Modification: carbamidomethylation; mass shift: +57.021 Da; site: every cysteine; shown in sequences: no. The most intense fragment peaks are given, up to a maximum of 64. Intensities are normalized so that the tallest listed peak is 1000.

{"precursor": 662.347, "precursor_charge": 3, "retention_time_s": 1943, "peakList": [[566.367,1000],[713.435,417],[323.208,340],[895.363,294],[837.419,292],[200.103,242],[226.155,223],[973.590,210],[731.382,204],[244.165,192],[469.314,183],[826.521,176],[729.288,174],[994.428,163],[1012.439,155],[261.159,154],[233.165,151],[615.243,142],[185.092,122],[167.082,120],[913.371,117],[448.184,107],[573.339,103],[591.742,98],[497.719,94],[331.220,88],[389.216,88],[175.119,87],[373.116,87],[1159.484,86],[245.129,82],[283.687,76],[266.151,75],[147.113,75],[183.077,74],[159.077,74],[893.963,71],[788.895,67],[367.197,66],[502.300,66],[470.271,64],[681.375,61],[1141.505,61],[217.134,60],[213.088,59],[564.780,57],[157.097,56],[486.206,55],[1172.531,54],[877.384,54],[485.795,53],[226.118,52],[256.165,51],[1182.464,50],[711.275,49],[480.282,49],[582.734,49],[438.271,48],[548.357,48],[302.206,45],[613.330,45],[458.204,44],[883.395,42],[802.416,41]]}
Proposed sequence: CPDLEGGPSVFIFPPKPK
Estimated probability: 98%
Molecular formula: C93H141N21O25S | Calculated mass: 1984.0128 Da | Matched intensity: 64% | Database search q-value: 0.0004 | From protein: Ig-like domain-containing protein (A0A452UW45) | Position in protein: 105-122 | Order taken from the database: C1-D3, P8-S9, P15-K16
Peak annotations:
ion	m/z
y5	566.367
y6	713.435
internal PPK	323.208
b9-H2O	895.363
y2-H2O	226.155
y8	973.590
y2	244.165
y4	469.314
y7	826.521
b7	729.288
b10-H2O	994.428
b10	1012.439
internal FI	261.159
internal FI-CO	233.165
b5	615.243
internal PS	185.092
internal PS-H2O	167.082
b9	913.371
b3	373.116
internal FP	245.129
y5++	283.687
y1	147.113
b11-H2O	1141.505
internal FP-CO	217.134
internal PD	213.088
internal PS-CO	157.097
b4	486.206
b7-H2O	711.275
a4	458.204

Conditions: In terms of species, the sample is from Ursus arctos arctos. Experimental condition: material: blood plasma (EDTA); extract: 50K MWCO filter permeate. The proteins underwent trypsin digestion. Acquisition details: instrument Q Exactive HF, fragmentation HCD.